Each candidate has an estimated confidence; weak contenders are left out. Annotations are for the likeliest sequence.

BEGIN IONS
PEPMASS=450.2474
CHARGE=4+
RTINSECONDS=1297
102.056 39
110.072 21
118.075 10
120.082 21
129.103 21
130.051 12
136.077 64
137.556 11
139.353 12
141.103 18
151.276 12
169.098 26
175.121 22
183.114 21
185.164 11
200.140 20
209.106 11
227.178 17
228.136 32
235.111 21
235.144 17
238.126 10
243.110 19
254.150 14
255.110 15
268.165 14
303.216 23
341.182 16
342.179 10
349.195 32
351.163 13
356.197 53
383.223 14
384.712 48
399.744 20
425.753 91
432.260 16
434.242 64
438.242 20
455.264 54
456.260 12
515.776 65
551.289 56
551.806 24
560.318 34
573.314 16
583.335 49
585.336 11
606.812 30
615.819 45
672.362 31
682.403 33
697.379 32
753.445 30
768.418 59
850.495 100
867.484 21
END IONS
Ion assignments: 175.121 is y1 +R; 303.216 is y2 +K; 432.260 is y3 +E; 560.318 is y4 +Q; 349.195 is y5++ +H; 384.712 is y6++ +A; 867.484 is y7 +V; 434.242 is y7++; 515.776 is y8++ +Y; 551.289 is y9++ +A; 615.819 is y10++ +E; 672.362 is y11++ +L; 228.136 is b2 +IN; 356.197 is b3 +Q; 455.264 is b4 +V; 768.418 is b7 +LEA; 606.812 is y10-H2O++; 438.242 is b4-NH3; 200.140 is a2; 209.106 is int. AH; 235.111 is int. AY; 243.110 is int. NQ; 342.179 is int. NQV; 102.056 is imm E; 110.072 is imm H; 136.077 is imm Y
Leading candidate: INQVLEAYVAHQEKR (99%)
Calculated mass: 1796.9533 Da
Precursor error: +4.0 ppm
Bond coverage: 13 of 14
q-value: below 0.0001
Protein: 3-oxoacyl-ACP synthase (C3Y92_16840, A0A4P6HRG6)
Protein positions: 76-90
Measured neutral mass: 1796.960 Da
Residues whose order the peaks leave open: I1-N2
Another precursor seems to contribute: LNASLPAVSAHIR, 3+, precursor 450.26. Ions: 583.335 is y5; 682.403 is y6; 753.445 is y7; 850.495 is y8

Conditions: Conditions of this sample: material: cells; genotype: wild type; treatment: electron donor: ethanol; dose: 20 mM; medium: sulfate basal medium with cobalt and vitamin B12; time: mid-exponential phase. The digestion used trypsin. Tandem mass spectra were obtained on Orbitrap Exploris 480 by means of HCD fragmentation.